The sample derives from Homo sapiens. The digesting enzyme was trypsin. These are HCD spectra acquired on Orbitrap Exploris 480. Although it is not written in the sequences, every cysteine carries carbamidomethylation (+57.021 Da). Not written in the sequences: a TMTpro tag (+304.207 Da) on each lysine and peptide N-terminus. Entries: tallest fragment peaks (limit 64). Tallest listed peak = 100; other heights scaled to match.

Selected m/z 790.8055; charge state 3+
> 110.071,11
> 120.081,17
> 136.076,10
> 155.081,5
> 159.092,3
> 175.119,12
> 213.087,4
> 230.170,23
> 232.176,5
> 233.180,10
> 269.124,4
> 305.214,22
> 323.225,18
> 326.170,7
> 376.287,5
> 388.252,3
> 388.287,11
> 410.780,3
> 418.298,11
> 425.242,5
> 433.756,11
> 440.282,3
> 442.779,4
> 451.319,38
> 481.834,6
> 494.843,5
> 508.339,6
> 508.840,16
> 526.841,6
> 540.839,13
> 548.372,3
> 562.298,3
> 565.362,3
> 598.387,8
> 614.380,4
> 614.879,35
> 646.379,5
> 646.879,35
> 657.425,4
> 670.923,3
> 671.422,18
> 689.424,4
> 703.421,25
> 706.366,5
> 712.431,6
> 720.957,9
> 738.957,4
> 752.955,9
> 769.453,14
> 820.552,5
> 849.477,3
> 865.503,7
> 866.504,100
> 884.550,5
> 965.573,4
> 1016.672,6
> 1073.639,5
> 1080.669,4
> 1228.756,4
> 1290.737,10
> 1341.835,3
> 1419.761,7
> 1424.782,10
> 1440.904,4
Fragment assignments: 120.08 imm F; 155.08 internal PG; 213.09 internal PD; 269.12 internal PGN; 305.21 whole tag; 326.17 internal PDL; 425.24 y(5)-NH3++; 433.76 y(5)++; 442.78 b(2)++; 451.32 y(1); 540.84 b(4)++; 598.39 y(2); 646.88 b(6)++; 703.42 b(7)++; 712.43 y(3); 752.96 b(8)++; 769.45 y(4); 820.55 b(2)-CH4SO; 849.48 y(5)-NH3; 866.50 y(5); 884.55 b(2); 965.57 y(6); 1016.67 b(4)-CH4SO; 1080.67 b(4); 1228.76 b(6)-CH4SO; 1290.74 y(9); 1341.84 b(7)-CH4SO; 1440.90 b(8)-CH4SO
Ranked matches:
1. M[+15.9949]KPVPDLVPGNFK (0.99)
Formula: C91[13C]21H183N19[15N]6O27S
Precursor mass error: -0.7 ppm
Backbone bonds with an ion: 9 of 12
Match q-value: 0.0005
Protein match: Fibrinogen alpha chain (FGA, P02671)
Position in protein: 226-238
Taxon: Homo sapiens